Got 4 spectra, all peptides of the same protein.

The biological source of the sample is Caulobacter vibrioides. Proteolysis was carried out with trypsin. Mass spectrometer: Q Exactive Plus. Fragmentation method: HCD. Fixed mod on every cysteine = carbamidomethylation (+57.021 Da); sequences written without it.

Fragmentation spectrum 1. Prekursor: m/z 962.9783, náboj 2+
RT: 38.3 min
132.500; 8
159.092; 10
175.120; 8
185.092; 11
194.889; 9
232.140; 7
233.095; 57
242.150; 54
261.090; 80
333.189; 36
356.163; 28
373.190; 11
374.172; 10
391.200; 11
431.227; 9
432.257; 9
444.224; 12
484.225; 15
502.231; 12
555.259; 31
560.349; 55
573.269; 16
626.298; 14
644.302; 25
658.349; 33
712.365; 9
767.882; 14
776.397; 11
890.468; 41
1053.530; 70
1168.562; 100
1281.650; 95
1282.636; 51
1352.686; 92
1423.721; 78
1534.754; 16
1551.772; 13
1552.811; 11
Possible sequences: {"EMLQAAIDYSQDKVTGR": "99%"}
What each peak is:
* 175.120 = y(1)
* 232.140 = y(2)
* 333.189 = y(3)
* 432.257 = y(4)
* 560.349 = y(5)
* 890.468 = y(8)
* 1053.530 = y(9)
* 1168.562 = y(10)
* 1281.650 = y(11)
* 1352.686 = y(12)
* 1423.721 = y(13)
* 712.365 = y(13) 2+
* 1551.772 = y(14)
* 776.397 = y(14) 2+
* 261.090 = b(2)
* 374.172 = b(3)
* 502.231 = b(4)
* 573.269 = b(5)
* 644.302 = b(6)
* 658.349 = y(6)-NH3
* 1534.754 = y(14)-NH3
* 767.882 = y(14)-NH3 2+
* 356.163 = b(3)-H2O
* 484.225 = b(4)-H2O
* 555.259 = b(5)-H2O
* 626.298 = b(6)-H2O
* 233.095 = a(2)
* 242.150 = int. LQ
* 373.190 = int. MLQ

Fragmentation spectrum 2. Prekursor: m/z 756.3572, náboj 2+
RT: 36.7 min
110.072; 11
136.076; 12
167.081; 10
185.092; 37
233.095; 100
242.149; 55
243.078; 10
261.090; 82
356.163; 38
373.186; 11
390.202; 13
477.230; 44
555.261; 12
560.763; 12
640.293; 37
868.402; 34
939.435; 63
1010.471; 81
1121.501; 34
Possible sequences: {"EMLQAAIDYSQDK": "99%"}
What each peak is:
* 390.202 = y(3)
* 477.230 = y(4)
* 640.293 = y(5)
* 868.402 = y(7)
* 939.435 = y(8)
* 1010.471 = y(9)
* 261.090 = b(2)
* 1121.501 = y(10)-NH3
* 560.763 = y(10)-H2O 2+
* 243.078 = b(2)-H2O
* 356.163 = b(3)-H2O
* 555.261 = b(5)-H2O
* 233.095 = a(2)
* 242.149 = int. LQ
* 136.076 = immonium Y

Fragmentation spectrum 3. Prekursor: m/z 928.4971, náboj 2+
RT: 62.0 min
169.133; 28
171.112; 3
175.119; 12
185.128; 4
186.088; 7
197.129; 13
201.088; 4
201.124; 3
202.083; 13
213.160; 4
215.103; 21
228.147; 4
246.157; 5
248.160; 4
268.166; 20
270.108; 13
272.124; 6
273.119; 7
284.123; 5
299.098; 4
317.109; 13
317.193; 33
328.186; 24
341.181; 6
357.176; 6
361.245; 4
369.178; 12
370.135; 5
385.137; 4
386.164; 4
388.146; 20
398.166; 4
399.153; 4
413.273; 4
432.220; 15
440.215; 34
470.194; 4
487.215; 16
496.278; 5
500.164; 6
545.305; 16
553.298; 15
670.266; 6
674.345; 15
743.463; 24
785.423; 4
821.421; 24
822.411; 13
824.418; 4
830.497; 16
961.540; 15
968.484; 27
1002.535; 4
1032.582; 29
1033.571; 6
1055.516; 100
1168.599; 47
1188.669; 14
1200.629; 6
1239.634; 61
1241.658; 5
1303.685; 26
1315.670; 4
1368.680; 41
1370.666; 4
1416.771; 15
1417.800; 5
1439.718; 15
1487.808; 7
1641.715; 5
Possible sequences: {"GDPVAIDGVAMSPATLLTK": "99%"}
What each peak is:
* 248.160 = y(2)
* 361.245 = y(3)
* 743.463 = y(7)
* 830.497 = y(8)
* 961.540 = y(9)
* 1032.582 = y(10)
* 1188.669 = y(12)
* 1303.685 = y(13)
* 1416.771 = y(14)
* 1487.808 = y(15)
* 270.108 = b(3)
* 369.178 = b(4)
* 440.215 = b(5)
* 553.298 = b(6)
* 824.418 = b(9)
* 785.423 = y(16)-NH3 2+
* 341.181 = a(4)
* 268.166 = int. PVA
* 272.124 = int. DGV
* 357.176 = int. AIDG
* 496.278 = int. PVAID

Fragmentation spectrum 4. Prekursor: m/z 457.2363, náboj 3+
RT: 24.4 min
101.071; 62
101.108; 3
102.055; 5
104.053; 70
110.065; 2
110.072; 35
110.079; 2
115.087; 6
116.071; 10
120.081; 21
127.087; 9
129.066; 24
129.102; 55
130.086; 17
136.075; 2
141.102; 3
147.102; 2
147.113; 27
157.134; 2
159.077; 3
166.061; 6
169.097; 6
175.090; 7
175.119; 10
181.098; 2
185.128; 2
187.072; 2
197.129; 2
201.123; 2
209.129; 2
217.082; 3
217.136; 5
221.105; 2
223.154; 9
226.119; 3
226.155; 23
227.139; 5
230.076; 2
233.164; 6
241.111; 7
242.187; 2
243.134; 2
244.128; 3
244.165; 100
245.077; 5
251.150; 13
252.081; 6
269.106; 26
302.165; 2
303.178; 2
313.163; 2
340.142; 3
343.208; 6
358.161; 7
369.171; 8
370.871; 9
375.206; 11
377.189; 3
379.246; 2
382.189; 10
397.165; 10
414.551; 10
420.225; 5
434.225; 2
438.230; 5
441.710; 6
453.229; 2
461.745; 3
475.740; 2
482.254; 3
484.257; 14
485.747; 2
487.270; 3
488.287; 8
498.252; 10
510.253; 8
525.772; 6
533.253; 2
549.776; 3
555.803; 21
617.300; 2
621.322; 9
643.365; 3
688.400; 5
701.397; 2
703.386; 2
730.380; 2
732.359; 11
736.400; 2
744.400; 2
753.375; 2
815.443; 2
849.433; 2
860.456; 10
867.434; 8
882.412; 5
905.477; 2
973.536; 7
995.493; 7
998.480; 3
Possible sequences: {"GAMHLKDELMPK": "99%"}
What each peak is:
* 147.113 = y(1)
* 244.165 = y(2)
* 375.206 = y(3)
* 488.287 = y(4)
* 732.359 = y(6)
* 860.456 = y(7)
* 973.536 = y(8)
* 487.270 = y(8) 2+
* 555.803 = y(9) 2+
* 370.871 = y(9) 3+
* 621.322 = y(10) 2+
* 414.551 = y(10) 3+
* 438.230 = y(11) 3+
* 129.066 = b(2)
* 397.165 = b(4)
* 510.253 = b(5)
* 753.375 = b(7)
* 377.189 = b(7) 2+
* 882.412 = b(8)
* 441.710 = b(8) 2+
* 995.493 = b(9)
* 498.252 = b(9) 2+
* 129.102 = y(1)-H2O
* 130.086 = y(1)-NH3
* 226.155 = y(2)-H2O
* 227.139 = y(2)-NH3
* 101.071 = a(2)
* 369.171 = a(4)
* 482.254 = a(5)
* 217.082 = int. DE-CO
* 223.154 = int. HL-CO
* 241.111 = int. MH-CO
* 242.187 = int. LK
* 243.134 = int. EL
* 244.128 = int. KD
* 245.077 = int. DE
* 251.150 = int. HL
* 269.106 = int. MH
* 340.142 = int. AMH
* 358.161 = int. DEL
* 379.246 = int. HLK
* 382.189 = int. MHL
* 453.229 = int. AMHL
* 101.108 = immonium K
* 102.055 = immonium E
* 104.053 = immonium M
* 110.072 = immonium H

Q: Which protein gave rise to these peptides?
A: Argininosuccinate synthase (argG, B8GXL9).

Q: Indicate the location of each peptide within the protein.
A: GDPVAIDGVAMSPATLLTK (233-251), GAMHLKDELMPK (303-314), EMLQAAIDYSQDK (330-342), EMLQAAIDYSQDKVTGR (330-346).

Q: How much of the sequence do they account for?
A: Residues covered: 48; residues in the protein: 408; coverage: 12%.